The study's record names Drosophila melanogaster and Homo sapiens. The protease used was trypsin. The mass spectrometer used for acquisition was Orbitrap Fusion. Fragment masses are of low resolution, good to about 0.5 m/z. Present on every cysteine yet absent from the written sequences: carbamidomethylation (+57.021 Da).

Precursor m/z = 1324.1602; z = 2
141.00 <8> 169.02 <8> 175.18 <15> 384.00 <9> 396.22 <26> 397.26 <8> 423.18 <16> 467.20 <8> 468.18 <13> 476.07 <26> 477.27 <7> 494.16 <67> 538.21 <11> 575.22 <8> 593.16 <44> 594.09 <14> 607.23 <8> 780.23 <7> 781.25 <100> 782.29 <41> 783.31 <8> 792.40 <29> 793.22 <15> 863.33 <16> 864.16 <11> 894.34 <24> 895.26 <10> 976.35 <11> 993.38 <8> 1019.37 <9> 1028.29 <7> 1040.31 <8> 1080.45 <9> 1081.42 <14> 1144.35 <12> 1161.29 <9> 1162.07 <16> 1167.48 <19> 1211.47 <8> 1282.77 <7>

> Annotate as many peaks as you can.
175.18 [y1]; 781.25 [y6]; 894.34 [y7]; 993.38 [y8]; 1080.45 [y9]; 1167.48 [y10]; 1028.29 [y18^2]; 423.18 [b4]; 494.16 [b5]; 593.16 [b6]; 792.40 [b8]; 863.33 [b9]; 575.22 [b6-H2O]; 476.07 [b5-H2O or y3]; 976.35 [b10 or y8-NH3]; 594.09 [b6 M+1]; 782.29 [y6 M+1]; 793.22 [b8 M+1]; 864.16 [b9 M+1]; 895.26 [y7 M+1]

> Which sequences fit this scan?
[Gln->pyro-Glu]-QDVPAVQAALEFLDSSVLPAHWDR
Reliability: high, 99%

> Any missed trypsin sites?
No missed sites.

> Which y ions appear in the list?
y1, y6, y7, y8, y9, y10 and y18.

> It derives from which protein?
Hat-trick, isoform D (htk, Q9VWP5, Drosophila melanogaster), residues 244 to 267.